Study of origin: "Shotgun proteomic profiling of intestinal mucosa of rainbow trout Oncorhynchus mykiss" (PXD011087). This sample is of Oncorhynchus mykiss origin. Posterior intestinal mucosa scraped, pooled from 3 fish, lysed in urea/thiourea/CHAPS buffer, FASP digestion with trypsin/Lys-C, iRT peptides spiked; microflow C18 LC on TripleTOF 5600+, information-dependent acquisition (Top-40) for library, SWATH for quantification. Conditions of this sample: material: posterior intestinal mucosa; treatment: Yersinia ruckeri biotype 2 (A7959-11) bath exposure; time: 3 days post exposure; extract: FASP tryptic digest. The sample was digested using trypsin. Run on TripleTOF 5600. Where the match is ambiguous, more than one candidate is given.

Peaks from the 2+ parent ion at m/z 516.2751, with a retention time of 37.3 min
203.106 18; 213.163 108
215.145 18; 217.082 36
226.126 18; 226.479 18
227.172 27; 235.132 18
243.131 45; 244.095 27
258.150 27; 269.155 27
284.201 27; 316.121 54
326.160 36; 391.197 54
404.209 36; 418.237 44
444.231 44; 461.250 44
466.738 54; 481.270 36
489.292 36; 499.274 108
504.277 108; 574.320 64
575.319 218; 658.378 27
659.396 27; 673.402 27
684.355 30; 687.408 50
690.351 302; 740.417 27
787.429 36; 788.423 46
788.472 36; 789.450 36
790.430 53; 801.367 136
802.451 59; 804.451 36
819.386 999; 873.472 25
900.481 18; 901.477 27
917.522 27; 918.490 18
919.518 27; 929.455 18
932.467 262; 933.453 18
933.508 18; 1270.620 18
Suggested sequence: VLEDALSER (99%)
Modifications: none
Share of listed intensity explained: 61%
Backbone bonds with an ion: 6 of 8
Neutral mass: 1030.536 Da
Identified fragments:
819.386  y7
690.351  y6
932.467  y8
575.319  y5
801.367  y7-H2O
504.277  y4
213.163  b2
391.197  y3
466.738  y8(2+)
217.082  internal SE